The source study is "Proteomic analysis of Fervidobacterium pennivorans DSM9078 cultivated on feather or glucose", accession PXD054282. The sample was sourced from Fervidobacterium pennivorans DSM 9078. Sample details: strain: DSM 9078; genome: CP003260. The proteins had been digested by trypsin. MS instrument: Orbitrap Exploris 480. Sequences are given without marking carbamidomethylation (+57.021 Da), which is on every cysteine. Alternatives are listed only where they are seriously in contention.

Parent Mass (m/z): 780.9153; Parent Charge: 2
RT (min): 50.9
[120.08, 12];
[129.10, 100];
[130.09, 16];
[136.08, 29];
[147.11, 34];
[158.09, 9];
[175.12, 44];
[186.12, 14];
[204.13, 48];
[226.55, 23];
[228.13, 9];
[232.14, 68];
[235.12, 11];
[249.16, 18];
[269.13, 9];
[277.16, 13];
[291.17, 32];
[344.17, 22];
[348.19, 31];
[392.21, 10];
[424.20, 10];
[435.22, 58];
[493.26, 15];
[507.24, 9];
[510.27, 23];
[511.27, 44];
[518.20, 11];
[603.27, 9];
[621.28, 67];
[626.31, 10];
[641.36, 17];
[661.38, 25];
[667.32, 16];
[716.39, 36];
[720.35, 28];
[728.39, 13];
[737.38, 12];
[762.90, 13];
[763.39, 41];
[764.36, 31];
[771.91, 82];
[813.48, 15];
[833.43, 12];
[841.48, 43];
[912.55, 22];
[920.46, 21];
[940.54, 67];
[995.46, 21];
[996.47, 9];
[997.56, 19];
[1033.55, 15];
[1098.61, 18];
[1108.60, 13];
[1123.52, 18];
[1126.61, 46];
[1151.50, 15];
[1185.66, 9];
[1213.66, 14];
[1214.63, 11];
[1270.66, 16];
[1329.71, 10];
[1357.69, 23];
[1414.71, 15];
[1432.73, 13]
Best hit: EREILSLVGESGSGK
Probability: 99%
Formula: C65H113N19O25; Calculated mass: 1559.8155 Da; Mass error: +0.4 ppm; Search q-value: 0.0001; Source protein: ATPase component of various ABC-type transport systems with duplicated ATPase domain (Ferpe_0405, H9UAK2); Protein positions: 45-59
Fragment annotation:
[120.08, 12] "unknown";
[129.10, 100] "y1-H2O";
[130.09, 16] "y1-NH3";
[136.08, 29] "unknown";
[147.11, 34] "y1";
[158.09, 9] "unknown";
[175.12, 44] "unknown";
[186.12, 14] "y2-H2O";
[204.13, 48] "y2";
[226.55, 23] "unknown";
[228.13, 9] "unknown";
[232.14, 68] "unknown";
[235.12, 11] "unknown";
[249.16, 18] "unknown";
[269.13, 9] "b2-NH3";
[277.16, 13] "unknown";
[291.17, 32] "y3";
[344.17, 22] "unknown";
[348.19, 31] "y4";
[392.21, 10] "unknown";
[424.20, 10] "unknown";
[435.22, 58] "y5";
[493.26, 15] "unknown";
[507.24, 9] "unknown";
[510.27, 23] "b4-H2O";
[511.27, 44] "unknown";
[518.20, 11] "unknown";
[603.27, 9] "y7-H2O";
[621.28, 67] "y7";
[626.31, 10] "unknown";
[641.36, 17] "b5";
[661.38, 25] "unknown";
[667.32, 16] "unknown";
[716.39, 36] "y14++";
[720.35, 28] "y8";
[728.39, 13] "b6";
[737.38, 12] "unknown";
[762.90, 13] "unknown";
[763.39, 41] "unknown";
[764.36, 31] "unknown";
[771.91, 82] "precursor-H2O++";
[813.48, 15] "a7";
[833.43, 12] "y9";
[841.48, 43] "b7";
[912.55, 22] "a8";
[920.46, 21] "y10";
[940.54, 67] "b8";
[995.46, 21] "unknown";
[996.47, 9] "unknown";
[997.56, 19] "b9";
[1033.55, 15] "y11";
[1098.61, 18] "a10";
[1108.60, 13] "b10-H2O";
[1123.52, 18] "unknown";
[1126.61, 46] "b10";
[1151.50, 15] "unknown";
[1185.66, 9] "unknown";
[1213.66, 14] "unknown";
[1214.63, 11] "unknown";
[1270.66, 16] "b12";
[1329.71, 10] "unknown";
[1357.69, 23] "b13";
[1414.71, 15] "b14";
[1432.73, 13] "unknown"